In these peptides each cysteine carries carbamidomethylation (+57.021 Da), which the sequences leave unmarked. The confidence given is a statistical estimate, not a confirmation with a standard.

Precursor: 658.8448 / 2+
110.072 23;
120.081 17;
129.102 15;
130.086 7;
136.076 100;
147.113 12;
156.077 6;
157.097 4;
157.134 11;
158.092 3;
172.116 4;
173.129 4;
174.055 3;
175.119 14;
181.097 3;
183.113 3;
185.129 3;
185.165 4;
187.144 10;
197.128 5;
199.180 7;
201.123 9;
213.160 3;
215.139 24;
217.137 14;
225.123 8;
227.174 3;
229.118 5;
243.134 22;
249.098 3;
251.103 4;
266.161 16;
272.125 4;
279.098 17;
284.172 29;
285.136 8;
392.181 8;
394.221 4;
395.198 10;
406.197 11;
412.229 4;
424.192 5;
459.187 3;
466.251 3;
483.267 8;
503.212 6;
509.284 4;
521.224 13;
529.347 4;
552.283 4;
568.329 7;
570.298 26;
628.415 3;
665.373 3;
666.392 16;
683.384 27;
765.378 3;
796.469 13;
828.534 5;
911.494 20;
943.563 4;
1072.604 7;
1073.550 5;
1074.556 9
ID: [Formyl]-TIYDIISAQHK (90%)
Calculated mass: 1315.6772 Da
Precursor error: -1.6 ppm
Precursor neutral mass: 1315.675 Da
Peaks accounted for: 136.076 [Imm-Y], 284.172 [y2], 683.384 [y6], 570.298 [y5], 215.139 [a2], 110.072 [Imm-H], 243.134 [b2], 911.494 [y8], 279.098 [int(YD)], 266.161 [y2-18], 129.102 [y1-18], 796.469 [y7], 521.224 [b4], 147.113 [y1], 406.197 [b3], 201.123 [int(IS)], 1074.556 [y9], 392.181 [int(IYD)], 225.123 [b2-18], 483.267 [y4], 130.086 [y1-17], 199.180 [int(II-28)], 503.212 [b4-18], 229.118 [int(DI)], 424.192 [int(SAQH)], 394.221 [y3-18], 552.283 [y5-18], 412.229 [y3], 251.103 [int(YD-28)], 173.129 [int(IS-28)], 227.174 [int(II)], 183.113 [int(IS-18)], 665.373 [y6-18]

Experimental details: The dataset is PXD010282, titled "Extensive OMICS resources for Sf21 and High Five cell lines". The study covers Spodoptera frugiperda and Trichoplusia ni. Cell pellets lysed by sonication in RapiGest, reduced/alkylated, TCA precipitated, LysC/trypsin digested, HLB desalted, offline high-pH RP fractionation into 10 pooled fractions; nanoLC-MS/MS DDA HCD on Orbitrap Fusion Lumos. Experimental condition: strain: Sf21; material: cells; extract: tryptic peptides, high pH reversed-phase prefractionated; method: MaxQuant Andromeda peak list, HCD FTMS. The digestion used trypsin. Peaks come from MaxQuant's processed lists, in which most multiply charged fragments are given as 1+.